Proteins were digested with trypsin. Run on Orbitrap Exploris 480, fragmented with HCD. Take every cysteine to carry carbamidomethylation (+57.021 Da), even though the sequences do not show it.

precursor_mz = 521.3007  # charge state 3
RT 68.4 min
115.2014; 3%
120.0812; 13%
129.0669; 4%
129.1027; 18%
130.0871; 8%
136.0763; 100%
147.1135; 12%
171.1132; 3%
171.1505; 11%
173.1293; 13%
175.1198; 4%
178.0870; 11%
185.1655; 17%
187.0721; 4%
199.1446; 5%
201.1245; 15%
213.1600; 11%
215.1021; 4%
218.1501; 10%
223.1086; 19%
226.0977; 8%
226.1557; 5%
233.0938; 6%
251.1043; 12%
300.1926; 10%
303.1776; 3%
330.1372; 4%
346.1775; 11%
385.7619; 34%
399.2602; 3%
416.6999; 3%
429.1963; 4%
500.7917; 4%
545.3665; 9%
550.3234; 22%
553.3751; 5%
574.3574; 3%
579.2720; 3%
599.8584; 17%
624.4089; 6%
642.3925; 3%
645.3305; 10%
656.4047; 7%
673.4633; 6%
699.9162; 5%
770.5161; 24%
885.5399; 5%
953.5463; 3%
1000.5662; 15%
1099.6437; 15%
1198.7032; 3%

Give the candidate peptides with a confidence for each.
YSLVVDDPKTLLAK, confident

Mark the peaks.
m/z 129.1027: y1-H2O
m/z 130.0871: y1-NH3
m/z 136.0763: immonium Y
m/z 147.1135: y1
m/z 171.1505: VV-CO internal
m/z 185.1655: LV-CO internal
m/z 199.1446: VV internal
m/z 201.1245: y2-NH3
m/z 213.1600: LV internal
m/z 215.1021: VD internal
m/z 218.1501: y2
m/z 223.1086: a2
m/z 226.1557: PK internal
m/z 233.0938: b2-H2O
m/z 251.1043: b2
m/z 300.1926: SLV internal
m/z 346.1775: b3-H2O
m/z 385.7619: y7^2
m/z 399.2602: SLVV internal
m/z 429.1963: VVDD internal
m/z 500.7917: y9^2
m/z 545.3665: y5
m/z 550.3234: y10^2
m/z 553.3751: PKTLL internal
m/z 599.8584: y11^2
m/z 624.4089: PKTLLA internal
m/z 656.4047: y12^2
m/z 673.4633: y6
m/z 699.9162: y13^2
m/z 770.5161: y7
m/z 885.5399: y8
m/z 1000.5662: y9
m/z 1099.6437: y10
m/z 1198.7032: y11

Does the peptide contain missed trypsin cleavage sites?
It contains 1, located after K9.

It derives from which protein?
Nebulin (NEB, A0A803TGR0, Anolis carolinensis), residues 5716 to 5729; the same sequence is also encoded elsewhere (other genes: 1).

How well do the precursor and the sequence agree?
theoretical_mz=521.2994; error=+2.5 ppm.

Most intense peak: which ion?
m/z 136.0763 is due to immonium Y, that is, the immonium ion of tyrosine.